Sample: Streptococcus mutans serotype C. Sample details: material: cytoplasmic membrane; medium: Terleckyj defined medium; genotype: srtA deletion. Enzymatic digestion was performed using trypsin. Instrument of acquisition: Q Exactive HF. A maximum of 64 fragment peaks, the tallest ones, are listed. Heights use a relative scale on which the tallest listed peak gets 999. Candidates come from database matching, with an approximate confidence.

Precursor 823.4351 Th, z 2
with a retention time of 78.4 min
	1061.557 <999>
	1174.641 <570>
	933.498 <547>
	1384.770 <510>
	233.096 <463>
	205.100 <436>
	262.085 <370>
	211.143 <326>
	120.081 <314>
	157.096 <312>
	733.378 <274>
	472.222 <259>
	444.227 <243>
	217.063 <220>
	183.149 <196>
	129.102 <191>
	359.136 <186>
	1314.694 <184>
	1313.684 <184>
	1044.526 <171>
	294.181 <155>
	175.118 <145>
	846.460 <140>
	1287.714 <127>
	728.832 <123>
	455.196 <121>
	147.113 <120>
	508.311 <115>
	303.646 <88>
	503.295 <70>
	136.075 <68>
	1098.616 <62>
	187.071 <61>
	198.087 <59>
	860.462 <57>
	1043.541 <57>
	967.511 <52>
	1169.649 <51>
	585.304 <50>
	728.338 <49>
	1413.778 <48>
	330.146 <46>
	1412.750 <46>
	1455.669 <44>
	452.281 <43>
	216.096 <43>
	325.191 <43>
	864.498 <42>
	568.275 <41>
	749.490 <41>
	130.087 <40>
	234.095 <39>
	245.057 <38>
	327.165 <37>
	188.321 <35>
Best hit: M[Oxidation]NPLIQSLTESQLR
Probability correct: 99%
Mods: oxidation on M1; Chemical formula: C69H120N20O24S; Calculated mass: 1644.8505 Da; Precursor error: +3.1 ppm; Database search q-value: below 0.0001; Source protein: Large ribosomal subunit protein bL19 (rplS, Q8DTP5); Residues the ladder does not order: M1-N2, T9-E10, S11-L13
Interpreted peaks:
	1061.557 <999> "y9"
	1174.641 <570> "y10"
	933.498 <547> "y8"
	1384.770 <510> "y12"
	233.096 <463> "n/a"
	205.100 <436> "n/a"
	262.085 <370> "b2"
	211.143 <326> "internal PL"
	120.081 <314> "n/a"
	157.096 <312> "n/a"
	733.378 <274> "y6"
	472.222 <259> "b4"
	444.227 <243> "a4"
	217.063 <220> "n/a"
	183.149 <196> "internal PL-CO"
	129.102 <191> "n/a"
	359.136 <186> "b3"
	1314.694 <184> "n/a"
	1313.684 <184> "n/a"
	1044.526 <171> "y9-NH3"
	294.181 <155> "n/a"
	175.118 <145> "y1"
	846.460 <140> "y7"
	1287.714 <127> "y11"
	728.832 <123> "n/a"
	455.196 <121> "b4-NH3"
	147.113 <120> "n/a"
	508.311 <115> "n/a"
	303.646 <88> "n/a"
	503.295 <70> "y4"
	136.075 <68> "n/a"
	1098.616 <62> "n/a"
	187.071 <61> "n/a"
	198.087 <59> "b2-CH4SO"
	860.462 <57> "n/a"
	1043.541 <57> "y9-H2O"
	967.511 <52> "n/a"
	1169.649 <51> "n/a"
	585.304 <50> "b5"
	728.338 <49> "n/a"
	1413.778 <48> "n/a"
	330.146 <46> "n/a"
	1412.750 <46> "n/a"
	1455.669 <44> "n/a"
	452.281 <43> "n/a"
	216.096 <43> "internal QS"
	325.191 <43> "n/a"
	864.498 <42> "n/a"
	568.275 <41> "b5-NH3"
	749.490 <41> "n/a"
	130.087 <40> "n/a"
	234.095 <39> "n/a"
	245.057 <38> "b2-NH3"
	327.165 <37> "n/a"
	188.321 <35> "n/a"